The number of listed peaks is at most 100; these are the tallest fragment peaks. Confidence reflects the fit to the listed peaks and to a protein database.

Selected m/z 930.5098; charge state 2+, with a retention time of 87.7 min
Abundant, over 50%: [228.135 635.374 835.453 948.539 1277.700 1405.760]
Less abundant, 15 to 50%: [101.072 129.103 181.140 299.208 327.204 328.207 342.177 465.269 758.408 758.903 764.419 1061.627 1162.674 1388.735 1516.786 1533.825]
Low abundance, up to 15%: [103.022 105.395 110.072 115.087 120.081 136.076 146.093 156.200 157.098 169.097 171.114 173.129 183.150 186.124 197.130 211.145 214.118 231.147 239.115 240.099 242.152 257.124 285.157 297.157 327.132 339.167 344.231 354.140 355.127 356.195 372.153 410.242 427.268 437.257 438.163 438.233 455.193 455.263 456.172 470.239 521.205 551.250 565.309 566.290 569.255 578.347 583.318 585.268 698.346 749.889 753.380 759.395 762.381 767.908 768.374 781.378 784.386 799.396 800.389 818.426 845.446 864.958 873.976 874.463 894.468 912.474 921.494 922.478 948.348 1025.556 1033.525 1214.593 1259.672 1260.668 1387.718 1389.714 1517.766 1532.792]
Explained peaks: y8+ = 948.539 | y7+ = 835.453 | y11+ = 1277.700 | y5+ = 635.374 | y12+ = 1405.760 | b3+ = 228.135 | y10+ = 1162.674 | a4+ = 299.208 | y6+ = 764.419 | y9+ = 1061.627 | y13-NH3++ = 758.903 | y3+ = 465.269 | y13+ = 1533.825 | y2+ = 328.207 | int. GV-CO = 129.103 | int. GGVQ = 342.177 | Q immonium = 101.072 | y1+ = 181.140 | b4+ = 327.204 | y13-NH3+ = 1516.786 | b15-NH3++ = 758.408 | y12-NH3+ = 1388.735 | int. GGV = 214.118 | b2+ = 171.114 | H immonium = 110.072 | F immonium = 120.081 | b5+ = 455.263 | int. QQ = 257.124 | b8-H2O+ = 781.378 | p-H2O++ = 921.494 | b7+ = 698.346 | int. QQD = 372.153 | b9+ = 912.474 | int. GVQ = 285.157 | b6+ = 583.318 | int. GV = 157.098 | b8+ = 799.396 | y11-NH3+ = 1260.668 | y15++ = 845.446 | y4+ = 578.347 | a5+ = 427.268 | b9-H2O+ = 894.468 | y11-H2O+ = 1259.672 | y16++ = 873.976 | b6-NH3+ = 566.290 | b5-NH3+ = 438.233 | b6-H2O+ = 565.309 | b10+ = 1025.556 | b15+ = 1532.792 | y16-H2O++ = 864.958 | y7-NH3+ = 818.426 | b5-H2O+ = 437.257 | int. VQQ = 356.195
Candidate peptides:
1. IGGVQQDTILAEGLHFR(+6) (0.99)
PTMs: a heavy SILAC label on R17 | Molecular formula: C76[13C]6H132N24O25 | Calculated mass: 1858.9997 Da | Precursor error: +2.9 ppm | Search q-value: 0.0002 | Protein match: Prohibitin-2 (PHB2, Q99623) | Position in protein: 55-71 | Observed mass: 1859.005 Da

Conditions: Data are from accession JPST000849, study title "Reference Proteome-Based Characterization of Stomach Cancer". This sample is of Homo sapiens origin. The digest was prepared with trypsin. Fragmentation by HCD; spectra measured on Q Exactive.